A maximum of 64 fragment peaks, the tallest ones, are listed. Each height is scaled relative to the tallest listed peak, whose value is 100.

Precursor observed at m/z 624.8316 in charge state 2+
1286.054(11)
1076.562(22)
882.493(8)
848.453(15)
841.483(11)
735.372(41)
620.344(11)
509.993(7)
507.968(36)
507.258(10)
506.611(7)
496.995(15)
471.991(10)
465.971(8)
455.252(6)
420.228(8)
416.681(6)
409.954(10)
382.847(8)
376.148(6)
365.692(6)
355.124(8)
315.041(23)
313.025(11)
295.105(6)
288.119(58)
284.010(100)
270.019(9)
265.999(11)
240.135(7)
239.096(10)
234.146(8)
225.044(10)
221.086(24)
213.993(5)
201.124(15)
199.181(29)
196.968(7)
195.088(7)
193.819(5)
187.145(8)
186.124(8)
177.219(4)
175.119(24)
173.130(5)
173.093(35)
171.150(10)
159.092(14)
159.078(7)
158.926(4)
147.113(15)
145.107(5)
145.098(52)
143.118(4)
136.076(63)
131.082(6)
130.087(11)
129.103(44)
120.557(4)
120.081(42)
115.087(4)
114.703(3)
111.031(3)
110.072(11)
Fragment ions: 147.113 (y(1)), 234.146 (y(2)), 420.228 (y(3)), 507.258 (y(4)), 620.344 (y(5)), 735.372 (y(6)), 848.453 (y(7)), 1076.562 (y(9)), 173.093 (b(2)), 288.119 (b(3)), 129.103 (y(1)-H2O), 130.087 (y(1)-NH3), 145.098 (a(2)), 159.092 (immonium W)
Hits: {"TADLLDLSWSK": "very strong, 99%"}
Elemental formula: C56H89N13O19 | Error: +7.1 ppm | Explained intensity: 34% | Bond coverage: 9 of 10 | Protein: WD repeat-containing protein 44 (WDR44, Q5JSH3) | Precursor neutral mass: 1247.649 Da | Stretches of unproven order: T1-A2

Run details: Taxonomy: Homo sapiens. Dissociation method: HCD.